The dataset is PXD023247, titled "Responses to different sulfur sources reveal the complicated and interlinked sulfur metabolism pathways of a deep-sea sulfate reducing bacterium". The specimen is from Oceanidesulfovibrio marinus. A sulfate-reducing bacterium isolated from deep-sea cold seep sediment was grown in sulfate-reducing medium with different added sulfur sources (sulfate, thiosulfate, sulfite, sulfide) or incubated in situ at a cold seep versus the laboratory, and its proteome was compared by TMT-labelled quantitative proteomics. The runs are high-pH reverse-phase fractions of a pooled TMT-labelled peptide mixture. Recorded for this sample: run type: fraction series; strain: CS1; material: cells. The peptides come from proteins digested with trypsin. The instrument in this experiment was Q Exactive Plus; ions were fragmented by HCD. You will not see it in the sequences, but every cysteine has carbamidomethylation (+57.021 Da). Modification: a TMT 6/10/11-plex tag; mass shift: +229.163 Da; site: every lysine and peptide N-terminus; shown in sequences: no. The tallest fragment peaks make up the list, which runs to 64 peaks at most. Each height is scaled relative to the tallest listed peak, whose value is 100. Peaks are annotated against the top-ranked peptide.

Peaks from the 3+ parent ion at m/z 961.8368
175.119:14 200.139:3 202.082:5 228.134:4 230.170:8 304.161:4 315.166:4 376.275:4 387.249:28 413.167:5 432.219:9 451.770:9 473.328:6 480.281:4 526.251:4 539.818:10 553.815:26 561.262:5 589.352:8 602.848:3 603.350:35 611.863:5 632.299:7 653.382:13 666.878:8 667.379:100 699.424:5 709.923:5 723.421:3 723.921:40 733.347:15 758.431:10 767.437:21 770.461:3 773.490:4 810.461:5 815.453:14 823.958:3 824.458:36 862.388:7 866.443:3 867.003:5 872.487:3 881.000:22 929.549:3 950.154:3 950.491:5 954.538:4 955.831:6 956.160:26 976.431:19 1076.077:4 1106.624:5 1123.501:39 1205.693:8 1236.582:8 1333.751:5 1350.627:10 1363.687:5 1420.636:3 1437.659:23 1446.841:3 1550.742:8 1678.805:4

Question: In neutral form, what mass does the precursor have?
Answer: From (m/z − 1.00728) × 3 we get 2882.489 Da.

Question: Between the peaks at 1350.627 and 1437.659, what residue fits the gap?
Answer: The gap comes to 87.032. The residue that fits is serine (S), residue mass 87.032.

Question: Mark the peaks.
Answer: y1 (175.119), y2 (304.161), y3 (432.219), y4 (561.262), y5 (632.299), y6 (733.347), y7 (862.388), y8 (976.431), y9 (1123.501), y10 (1236.582), y11 (1350.627), y12 (1437.659), y13 (1550.742), y14 (1678.805), b3 (773.490), b3²⁺ (387.249), b4²⁺ (451.770), b5²⁺ (480.281), b6 (1106.624), b6²⁺ (553.815), b7 (1205.693), b7²⁺ (603.350), b8 (1333.751), b8²⁺ (667.379), b9 (1446.841), b9²⁺ (723.921), b10²⁺ (767.437), b11²⁺ (824.458), b12²⁺ (881.000), b13²⁺ (954.538), b15²⁺ (1076.077), y12-NH3 (1420.636), b10-H2O²⁺ (758.431), b11-H2O²⁺ (815.453), b12-NH3²⁺ (872.487), precursor-H2O³⁺ (955.831), precursor-NH3³⁺ (956.160), VQ-CO internal (200.139), SN internal (202.082), VQ internal (228.134), ISN internal (315.166), tag ion (230.170)

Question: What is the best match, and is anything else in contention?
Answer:
1) AKDEGFVQISNIFNETAEQER	high